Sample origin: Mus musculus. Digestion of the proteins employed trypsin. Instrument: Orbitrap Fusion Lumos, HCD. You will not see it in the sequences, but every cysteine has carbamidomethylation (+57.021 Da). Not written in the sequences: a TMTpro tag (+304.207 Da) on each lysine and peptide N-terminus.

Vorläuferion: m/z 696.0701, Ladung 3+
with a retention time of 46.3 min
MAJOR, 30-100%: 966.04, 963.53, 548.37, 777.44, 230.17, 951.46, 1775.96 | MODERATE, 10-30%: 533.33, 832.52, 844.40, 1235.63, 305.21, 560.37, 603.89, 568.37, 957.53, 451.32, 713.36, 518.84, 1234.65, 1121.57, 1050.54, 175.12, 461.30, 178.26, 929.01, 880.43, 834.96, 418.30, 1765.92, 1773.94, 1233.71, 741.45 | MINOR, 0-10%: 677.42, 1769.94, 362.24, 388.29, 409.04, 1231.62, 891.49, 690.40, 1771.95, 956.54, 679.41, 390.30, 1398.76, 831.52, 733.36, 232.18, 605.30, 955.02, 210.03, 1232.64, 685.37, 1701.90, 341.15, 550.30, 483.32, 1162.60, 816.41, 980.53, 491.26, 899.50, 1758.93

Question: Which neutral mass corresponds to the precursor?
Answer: Neutral mass: 2085.188 Da; formula: (m/z − 1.00728) × 3.

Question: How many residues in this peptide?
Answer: 13 amino acid residues.

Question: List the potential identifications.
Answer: {"IDKAVAFQNSQTR": 0.99}

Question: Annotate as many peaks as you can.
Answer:
  175.12 y1
  305.21 tag ion
  390.30 a1
  418.30 b1
  483.32 b3²⁺
  491.26 y4
  518.84 b4²⁺
  533.33 b2
  568.37 b5²⁺
  603.89 b6²⁺
  605.30 y5
  677.42 b7²⁺
  690.40 parent-NH3³⁺
  733.36 y6
  741.45 b8²⁺
  777.44 y11²⁺
  834.96 y12²⁺
  880.43 y7
  951.46 y8
  956.54 b12²⁺
  1050.54 y9
  1121.57 y10

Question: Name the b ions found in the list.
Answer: b1, b2, b3, b4, b5, b6, b7, b8 and b12.